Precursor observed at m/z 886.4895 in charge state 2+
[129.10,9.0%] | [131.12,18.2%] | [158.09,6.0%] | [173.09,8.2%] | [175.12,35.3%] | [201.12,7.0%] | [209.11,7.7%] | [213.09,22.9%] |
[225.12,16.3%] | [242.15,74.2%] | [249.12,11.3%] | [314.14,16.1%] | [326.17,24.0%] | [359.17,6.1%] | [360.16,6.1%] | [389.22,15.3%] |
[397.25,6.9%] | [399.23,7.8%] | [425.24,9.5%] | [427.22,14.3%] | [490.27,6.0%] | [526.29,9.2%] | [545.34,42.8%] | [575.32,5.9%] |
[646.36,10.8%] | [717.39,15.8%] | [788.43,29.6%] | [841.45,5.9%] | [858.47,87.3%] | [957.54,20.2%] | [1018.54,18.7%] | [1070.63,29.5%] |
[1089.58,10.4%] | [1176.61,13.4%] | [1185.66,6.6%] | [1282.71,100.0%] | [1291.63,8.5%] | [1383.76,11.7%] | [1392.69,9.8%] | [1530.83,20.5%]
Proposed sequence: IQFTPDLVPTDIVGTR - secure, 99%
Theoretical neutral mass: 1770.9516 Da
Intensity explained: 75%
Cleavages seen: 9 of 15
Observed mass: 1770.964 Da
Order taken from the database: I1-Q2, P9-D11, I12-T15
Fragment annotation: 158.09 (y1-NH3); 175.12 (y1); 213.09 (int PD); 225.12 (b2-NH3); 242.15 (b2); 249.12 (int FT); 314.14 (int TPD); 326.17 (int PDL); 389.22 (b3); 425.24 (int PDLV); 427.22 (int TPDL); 490.27 (b4); 526.29 (int PTDIV); 545.34 (y5); 841.45 (y8-NH3); 858.47 (y8); 957.54 (y9); 1070.63 (y10); 1185.66 (y11); 1282.71 (y12); 1383.76 (y13); 1530.83 (y14)

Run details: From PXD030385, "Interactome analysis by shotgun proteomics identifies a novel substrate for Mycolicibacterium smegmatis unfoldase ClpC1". Sample species: Mycolicibacterium smegmatis MC2 155. The proteins had been digested by trypsin. Run on Q Exactive.